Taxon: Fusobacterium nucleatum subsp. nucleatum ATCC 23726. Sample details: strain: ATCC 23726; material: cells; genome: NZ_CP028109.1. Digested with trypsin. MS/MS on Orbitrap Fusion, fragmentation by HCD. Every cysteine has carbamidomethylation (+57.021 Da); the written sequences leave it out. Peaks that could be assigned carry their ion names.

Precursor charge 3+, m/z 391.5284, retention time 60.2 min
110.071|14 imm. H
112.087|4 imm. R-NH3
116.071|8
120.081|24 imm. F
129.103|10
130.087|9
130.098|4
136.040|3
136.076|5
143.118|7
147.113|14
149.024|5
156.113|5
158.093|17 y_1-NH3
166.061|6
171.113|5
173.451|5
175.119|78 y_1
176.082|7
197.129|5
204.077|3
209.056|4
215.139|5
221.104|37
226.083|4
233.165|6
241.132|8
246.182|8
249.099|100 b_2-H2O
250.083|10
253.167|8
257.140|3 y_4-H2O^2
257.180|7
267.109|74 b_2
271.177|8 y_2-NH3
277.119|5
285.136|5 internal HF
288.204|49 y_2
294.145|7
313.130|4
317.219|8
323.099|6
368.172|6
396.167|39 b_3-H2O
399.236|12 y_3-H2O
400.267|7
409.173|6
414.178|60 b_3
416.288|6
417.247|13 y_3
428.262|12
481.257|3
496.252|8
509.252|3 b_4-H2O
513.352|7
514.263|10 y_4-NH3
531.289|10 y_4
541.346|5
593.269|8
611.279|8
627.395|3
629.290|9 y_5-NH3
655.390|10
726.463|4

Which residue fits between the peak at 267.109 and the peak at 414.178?
Subtraction gives 147.069, which matches the residue mass of phenylalanine (F) (147.068).

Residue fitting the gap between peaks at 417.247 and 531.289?
Measured gap 114.042 versus residue mass 114.043: a match to asparagine (N).

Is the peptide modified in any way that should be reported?
Modifications to report: none.

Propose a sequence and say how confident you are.
EHFLDNELR
Confidence: confident
Likely interfering peptide: LRGTLNVVAVK (3+), giving y_1 at 147.113; y_2 at 246.182; y_3 at 317.219; y_4 at 416.288; b_4 at 428.262; b_5 at 541.346; b_6 at 655.390